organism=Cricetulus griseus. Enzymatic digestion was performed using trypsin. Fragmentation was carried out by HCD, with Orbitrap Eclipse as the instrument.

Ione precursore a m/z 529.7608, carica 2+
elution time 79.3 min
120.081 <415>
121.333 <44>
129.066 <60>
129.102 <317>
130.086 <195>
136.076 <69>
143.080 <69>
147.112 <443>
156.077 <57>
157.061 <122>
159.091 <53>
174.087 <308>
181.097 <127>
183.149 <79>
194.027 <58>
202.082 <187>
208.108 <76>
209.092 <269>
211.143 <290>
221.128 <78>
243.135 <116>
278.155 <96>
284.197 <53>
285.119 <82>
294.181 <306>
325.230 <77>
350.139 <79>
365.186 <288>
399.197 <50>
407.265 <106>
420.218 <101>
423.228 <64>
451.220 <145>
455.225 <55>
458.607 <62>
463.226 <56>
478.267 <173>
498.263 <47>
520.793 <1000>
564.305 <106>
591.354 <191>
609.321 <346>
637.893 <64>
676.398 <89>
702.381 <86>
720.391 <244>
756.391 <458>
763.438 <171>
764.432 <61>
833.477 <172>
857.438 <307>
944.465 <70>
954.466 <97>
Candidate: NSTFSDIFK, probability 0.99
Mods: none | Formula: C48H71N11O16 | Calculated mass: 1057.5080 Da | Bond coverage: 7 of 8 | Protein: Transketolase (Tkt, G3GUU5) | Protein positions: 344-352 | Species: Cricetulus griseus | Observed mass: 1057.507 Da | Order not fixed by the main ion series: S5-D6
Peak assignments:
* 147.112 = y1
* 294.181 = y2
* 407.265 = y3
* 609.321 = y5
* 756.391 = y6
* 857.438 = y7
* 944.465 = y8
* 202.082 = b2
* 129.102 = y1-18
* 130.086 = y1-17
* 420.218 = y7-18^2
* 285.119 = b3-18
* 174.087 = a2
* 120.081 = imm(F)
Probable second peptide in the scan: QPIELLSMK (2+, m/z 529.80): y3 365.186, y4 478.267, y5 591.354, y6 720.391, y7 833.477